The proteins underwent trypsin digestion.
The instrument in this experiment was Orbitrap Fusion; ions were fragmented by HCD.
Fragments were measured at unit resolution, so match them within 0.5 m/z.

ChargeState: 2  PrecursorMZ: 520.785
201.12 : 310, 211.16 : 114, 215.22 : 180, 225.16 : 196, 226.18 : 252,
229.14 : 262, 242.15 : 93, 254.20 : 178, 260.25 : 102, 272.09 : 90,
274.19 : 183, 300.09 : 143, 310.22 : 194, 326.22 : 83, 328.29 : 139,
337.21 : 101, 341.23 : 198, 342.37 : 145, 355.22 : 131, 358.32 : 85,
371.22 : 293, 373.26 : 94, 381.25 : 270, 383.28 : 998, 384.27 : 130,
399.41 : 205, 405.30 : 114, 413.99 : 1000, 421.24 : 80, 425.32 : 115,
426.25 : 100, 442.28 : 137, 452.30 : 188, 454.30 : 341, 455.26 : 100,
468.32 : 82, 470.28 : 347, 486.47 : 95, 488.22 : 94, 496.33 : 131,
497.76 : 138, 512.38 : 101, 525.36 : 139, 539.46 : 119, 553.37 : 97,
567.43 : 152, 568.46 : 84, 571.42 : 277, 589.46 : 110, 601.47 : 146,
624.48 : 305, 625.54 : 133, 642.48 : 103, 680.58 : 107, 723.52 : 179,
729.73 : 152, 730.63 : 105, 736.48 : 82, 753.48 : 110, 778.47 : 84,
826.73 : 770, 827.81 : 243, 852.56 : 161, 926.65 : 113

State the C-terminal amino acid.
Glycine (G).

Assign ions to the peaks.
b5 (470.28); a2 (201.12); b7 (624.48); y6 (571.42); b4-H2O (381.25); b2 (229.14); b4 (399.41); b3-H2O (310.22); b8 (723.52); b9 (852.56); b6 (567.43); b3 (328.29); b7 isotope (625.54); b2-H2O (211.16); y7 (642.48); y6-H2O (553.37)

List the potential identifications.
EVVAAPGVELG (99%)